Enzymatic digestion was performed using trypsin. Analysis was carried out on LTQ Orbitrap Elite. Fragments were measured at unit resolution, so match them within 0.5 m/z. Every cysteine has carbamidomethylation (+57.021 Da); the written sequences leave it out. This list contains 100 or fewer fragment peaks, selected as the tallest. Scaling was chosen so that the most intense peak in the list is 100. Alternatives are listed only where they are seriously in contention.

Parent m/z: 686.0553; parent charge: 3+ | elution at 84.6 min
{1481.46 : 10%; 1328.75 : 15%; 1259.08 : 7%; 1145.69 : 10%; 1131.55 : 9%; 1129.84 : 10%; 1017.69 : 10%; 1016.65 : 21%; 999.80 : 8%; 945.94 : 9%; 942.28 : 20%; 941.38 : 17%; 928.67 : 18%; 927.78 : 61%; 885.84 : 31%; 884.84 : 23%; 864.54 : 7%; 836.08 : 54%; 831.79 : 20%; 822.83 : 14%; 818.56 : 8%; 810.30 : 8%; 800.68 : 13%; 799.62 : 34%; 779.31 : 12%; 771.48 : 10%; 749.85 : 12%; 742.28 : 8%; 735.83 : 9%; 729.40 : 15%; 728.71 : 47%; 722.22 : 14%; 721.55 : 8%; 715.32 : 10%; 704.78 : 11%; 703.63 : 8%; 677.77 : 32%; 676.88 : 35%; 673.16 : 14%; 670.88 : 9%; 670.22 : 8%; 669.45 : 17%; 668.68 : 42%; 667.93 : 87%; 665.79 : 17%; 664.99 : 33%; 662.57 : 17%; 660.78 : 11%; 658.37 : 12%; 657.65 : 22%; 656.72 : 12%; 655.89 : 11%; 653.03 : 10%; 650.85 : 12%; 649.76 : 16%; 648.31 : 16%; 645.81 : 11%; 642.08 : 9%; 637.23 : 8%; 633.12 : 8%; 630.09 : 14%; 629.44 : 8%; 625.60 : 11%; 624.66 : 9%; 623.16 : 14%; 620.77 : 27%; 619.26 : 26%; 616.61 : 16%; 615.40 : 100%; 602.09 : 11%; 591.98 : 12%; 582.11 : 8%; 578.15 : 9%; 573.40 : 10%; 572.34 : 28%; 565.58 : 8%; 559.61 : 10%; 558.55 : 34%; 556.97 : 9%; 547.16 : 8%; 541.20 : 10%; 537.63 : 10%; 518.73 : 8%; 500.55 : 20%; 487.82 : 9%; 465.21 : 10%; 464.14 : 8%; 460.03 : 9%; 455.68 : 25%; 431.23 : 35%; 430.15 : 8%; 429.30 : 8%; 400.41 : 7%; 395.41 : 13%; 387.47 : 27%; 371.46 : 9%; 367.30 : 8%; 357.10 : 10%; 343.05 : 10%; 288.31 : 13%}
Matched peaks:
y5 615.40
y8 927.78
y6 728.71
y7 799.62
b5 558.55
b13^2+ 664.99
y3 387.47
b10 1016.65
y15^2+ 831.79
y4 500.55
y8 13C 928.67
y2 288.31
y7 13C 800.68
b4 395.41
b15^2+ 779.31
b5 13C 559.61
b11 1129.84
b10 13C 1017.69
b12^2+ 629.44
b14^2+ 721.55
b11^2+ 565.58
b10-NH3 999.80
y7^2+ 400.41
Likeliest peptide: IAPIYEGTNGIQAIDLVLR
Estimated confidence: 99%
Modified residues: none | Calculated monoisotopic mass: 2055.1364 Da | Precursor error: +3.7 ppm | Matched intensity: 31% | Backbone bonds with an ion: 10 of 18 | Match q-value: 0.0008 | Measured neutral mass: 2055.144 Da